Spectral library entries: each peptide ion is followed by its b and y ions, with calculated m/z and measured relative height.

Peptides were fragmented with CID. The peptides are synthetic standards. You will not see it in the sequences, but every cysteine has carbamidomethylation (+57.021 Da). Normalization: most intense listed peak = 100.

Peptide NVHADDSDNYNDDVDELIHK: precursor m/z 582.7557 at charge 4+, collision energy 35
326.64 2 b6(2+)
370.15 10 b7(2+)
427.67 33 b8(2+)
454.22 10 y11(3+)
484.76 20 y8(2+)
530.57 16 y13(3+)
537.24 4 b5
542.27 18 y9(2+)
559.58 10 y14(3+)
566.22 31 b10(2+)
599.29 100 y10(2+)
623.24 2 b11(2+)
652.27 10 b6
680.76 69 b12(2+)
705.63 10 y18(3+)
738.27 73 b13(2+)
739.30 33 b7
754.41 2 y6
787.80 14 b14(2+)
795.36 20 y13(2+)
838.87 2 y14(2+)
854.33 10 b8
968.37 8 b9

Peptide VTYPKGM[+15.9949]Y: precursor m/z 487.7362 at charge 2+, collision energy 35
182.08 5 y1
201.12 32 b2
364.19 3 b3
386.14 4 y3
387.68 45 y6(2+)
397.20 3 b7(2+)
438.20 7 y7(2+)
461.24 6 b4
514.23 2 y4
611.29 77 y5
646.36 1 b6
774.35 100 y6
793.39 10 b7
875.40 8 y7

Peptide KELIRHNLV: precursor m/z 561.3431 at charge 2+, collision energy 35
258.14 3 b2
371.23 3 b3
432.77 4 y7(2+)
446.26 16 b7(2+)
482.27 7 y4
484.31 3 b4
497.30 18 y8(2+)
502.80 100 b8(2+)
638.37 8 y5
640.41 7 b5
751.46 8 y6
777.47 8 b6
864.54 16 y7
891.52 1 b7
993.58 12 y8

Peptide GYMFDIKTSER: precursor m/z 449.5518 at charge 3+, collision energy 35
221.09 7 b2
352.13 2 b3
367.21 9 y6(2+)
424.73 1 y7(2+)
428.21 1 b7(2+)
492.24 1 y4
498.26 23 y8(2+)
563.78 100 y9(2+)
614.23 2 b5

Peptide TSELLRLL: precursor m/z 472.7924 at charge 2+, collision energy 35
189.09 37 b2
245.19 30 y2
257.69 1 y4(2+)
314.23 3 y5(2+)
318.13 26 b3
350.70 13 b6(2+)
378.75 13 y6(2+)
401.29 67 y3
407.25 60 b7(2+)
422.27 12 y7(2+)
431.21 44 b4
514.37 100 y4
544.30 21 b5
627.46 72 y5
700.40 51 b6
756.50 97 y6
813.48 36 b7
843.53 5 y7

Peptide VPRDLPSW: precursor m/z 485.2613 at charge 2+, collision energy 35
205.10 38 y1
292.13 11 y2
339.70 21 b6(2+)
353.23 4 b3
383.22 11 b7(2+)
387.20 1 y6(2+)
389.18 70 y3
435.73 21 y7(2+)
468.26 21 b4
502.27 6 y4
581.34 93 b5
617.29 1 y5
678.39 8 b6
765.43 100 b7
773.39 5 y6
870.45 7 y7

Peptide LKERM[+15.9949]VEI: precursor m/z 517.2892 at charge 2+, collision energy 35
242.19 6 b2
261.14 2 y2
360.21 2 y3
371.23 5 b3
387.22 7 b6(2+)
396.70 3 y6(2+)
451.74 100 b7(2+)
460.75 73 y7(2+)
507.25 2 y4
527.33 1 b4
663.35 5 y5
674.37 1 b5
773.43 14 b6
792.39 22 y6
902.48 4 b7
920.49 3 y7